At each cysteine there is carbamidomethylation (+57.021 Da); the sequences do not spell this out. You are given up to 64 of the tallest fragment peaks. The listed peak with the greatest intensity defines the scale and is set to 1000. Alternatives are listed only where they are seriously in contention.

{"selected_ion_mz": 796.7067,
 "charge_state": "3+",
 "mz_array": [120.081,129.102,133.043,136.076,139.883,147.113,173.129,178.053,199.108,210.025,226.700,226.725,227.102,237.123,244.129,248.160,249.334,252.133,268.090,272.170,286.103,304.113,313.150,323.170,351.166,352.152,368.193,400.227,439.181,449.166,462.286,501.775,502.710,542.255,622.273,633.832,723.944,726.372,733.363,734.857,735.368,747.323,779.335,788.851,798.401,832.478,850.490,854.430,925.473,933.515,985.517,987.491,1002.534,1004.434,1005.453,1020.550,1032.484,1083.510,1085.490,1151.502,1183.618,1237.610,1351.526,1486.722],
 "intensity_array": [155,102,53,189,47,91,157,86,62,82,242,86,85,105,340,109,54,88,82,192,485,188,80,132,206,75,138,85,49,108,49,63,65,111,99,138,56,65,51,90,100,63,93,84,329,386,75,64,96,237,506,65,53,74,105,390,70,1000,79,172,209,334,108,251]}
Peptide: KACEVCGQAFPSQAALEEHQK (good)
PTMs: only the fixed ones
Calculated mass: 2387.0998 Da
Error: -0.6 ppm
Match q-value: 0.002
Organism: Homo sapiens
Neutral mass: 2387.098 Da
Order not shown by the fragments: K1-A9, P11-Q13, A15-Q20
Peak assignments: y1 147.113, y7 854.430, y8 925.473, y11 1237.610, b9 1004.434, b9++ 502.710, b10 1151.502, y1-H2O 129.102, immonium F 120.081, immonium C(cam) 133.043

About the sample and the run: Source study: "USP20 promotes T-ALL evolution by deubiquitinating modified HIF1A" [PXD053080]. Organism(s): Homo sapiens. Sample details: material: cell lysate immunoprecipitate; genotype: USP20-Flag overexpression; treatment: anti-Flag (USP20-Flag) pull-down. Digested with trypsin. Spectrometer: Orbitrap Exploris 480. The software merged each recognised isotope cluster into one peak at charge 1.